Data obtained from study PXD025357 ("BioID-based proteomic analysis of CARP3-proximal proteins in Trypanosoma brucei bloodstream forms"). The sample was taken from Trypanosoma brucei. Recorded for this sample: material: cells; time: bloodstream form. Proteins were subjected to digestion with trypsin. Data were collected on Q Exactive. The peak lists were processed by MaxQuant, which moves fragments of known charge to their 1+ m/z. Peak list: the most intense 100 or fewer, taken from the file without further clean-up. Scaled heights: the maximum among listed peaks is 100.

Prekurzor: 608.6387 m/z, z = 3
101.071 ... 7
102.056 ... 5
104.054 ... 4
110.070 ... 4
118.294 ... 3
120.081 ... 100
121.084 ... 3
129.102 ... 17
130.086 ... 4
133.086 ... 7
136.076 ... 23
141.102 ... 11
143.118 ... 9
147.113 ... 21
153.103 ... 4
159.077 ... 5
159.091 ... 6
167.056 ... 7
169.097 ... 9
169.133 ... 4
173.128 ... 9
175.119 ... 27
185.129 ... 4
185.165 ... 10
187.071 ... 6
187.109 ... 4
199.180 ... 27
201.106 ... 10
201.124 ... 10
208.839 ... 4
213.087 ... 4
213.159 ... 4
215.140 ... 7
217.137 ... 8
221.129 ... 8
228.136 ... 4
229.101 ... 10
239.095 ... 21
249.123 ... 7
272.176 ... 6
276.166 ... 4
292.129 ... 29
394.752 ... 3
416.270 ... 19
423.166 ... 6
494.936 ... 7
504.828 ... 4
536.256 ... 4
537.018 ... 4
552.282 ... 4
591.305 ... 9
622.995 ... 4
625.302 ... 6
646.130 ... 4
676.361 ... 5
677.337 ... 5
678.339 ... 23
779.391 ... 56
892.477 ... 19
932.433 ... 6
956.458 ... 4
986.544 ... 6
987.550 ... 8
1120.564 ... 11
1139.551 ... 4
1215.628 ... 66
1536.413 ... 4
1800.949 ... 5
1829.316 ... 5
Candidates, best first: {"SGFMLPAPMLTSTDVTR": "99%"}
Modifications: none; Elemental formula: C79H130N20O25S2; Bond coverage: 10 of 16; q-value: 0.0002; Protein match: Large ribosomal subunit protein uL4 (RPL4, P49669); Position in protein: 273-289; Order not fixed by the main ion series: S1-F3, P6-A7, P8-M9, T13-V15
Explained peaks: 104.054 (immonium M); 120.081 (immonium F); 121.084 (immonium F isotope); 175.119 (y1); 276.166 (y2); 292.129 (b3); 423.166 (b4); 536.256 (b5); 552.282 (y10-NH3 2+); 591.305 (y5); 678.339 (y6); 779.391 (y7); 892.477 (y8); 932.433 (b9); 1120.564 (y10)